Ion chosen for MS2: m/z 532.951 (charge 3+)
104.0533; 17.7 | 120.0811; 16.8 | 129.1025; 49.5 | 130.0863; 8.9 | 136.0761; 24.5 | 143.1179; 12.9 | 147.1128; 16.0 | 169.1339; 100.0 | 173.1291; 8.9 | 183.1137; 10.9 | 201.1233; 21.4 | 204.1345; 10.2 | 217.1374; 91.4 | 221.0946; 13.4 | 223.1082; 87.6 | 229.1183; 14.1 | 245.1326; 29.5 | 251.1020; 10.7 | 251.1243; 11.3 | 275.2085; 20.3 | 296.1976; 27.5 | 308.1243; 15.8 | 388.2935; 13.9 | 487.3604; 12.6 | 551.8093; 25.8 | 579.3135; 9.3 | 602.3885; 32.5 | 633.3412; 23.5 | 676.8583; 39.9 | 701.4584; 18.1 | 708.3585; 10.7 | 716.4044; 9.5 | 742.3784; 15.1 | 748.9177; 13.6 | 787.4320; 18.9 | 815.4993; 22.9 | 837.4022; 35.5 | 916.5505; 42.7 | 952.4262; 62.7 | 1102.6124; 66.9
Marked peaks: y1 147.1128; y2 275.2085; y3 388.2935; y4 487.3604; y5 602.3885; y6 701.4584; y7 815.4993; y8 916.5505; y10 1102.6124; y10++ 551.8093; y11++ 633.3412; y12++ 676.8583; y13++ 742.3784; b2 245.1326; y1-H2O 129.1025; y1-NH3 130.0863; a2 217.1374; int YG 221.0946; int SY-CO 223.1082; int SY 251.1020; int SYG 308.1243; M immonium 104.0533; Y immonium 136.0761
Interpretation: LMSYGETNVDVIKK (tentative); else LMSYGETNVDVLKK (tentative)
Mass alone cannot separate the I and L versions.
Precursor neutral mass: 1595.831 Da
Another precursor seems to contribute: IDEEEFVGK/2 at m/z 533.26, with y2 204.1345; b2 229.1183; y5 579.3135; y6 708.3585; y7 837.4022; y8 952.4262

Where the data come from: The study covers Nitratidesulfovibrio vulgaris str. Hildenborough and Methanococcus maripaludis S2. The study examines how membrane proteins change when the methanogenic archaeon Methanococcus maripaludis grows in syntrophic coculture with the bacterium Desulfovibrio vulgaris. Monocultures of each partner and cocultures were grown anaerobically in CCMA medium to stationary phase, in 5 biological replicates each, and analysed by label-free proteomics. Sample details: treatment: monoculture; material: whole cells; medium: CCMA medium, anaerobic, 37 °C; time: stationary phase. The peptides result from digestion with trypsin. Instrument: Orbitrap Exploris 480, HCD.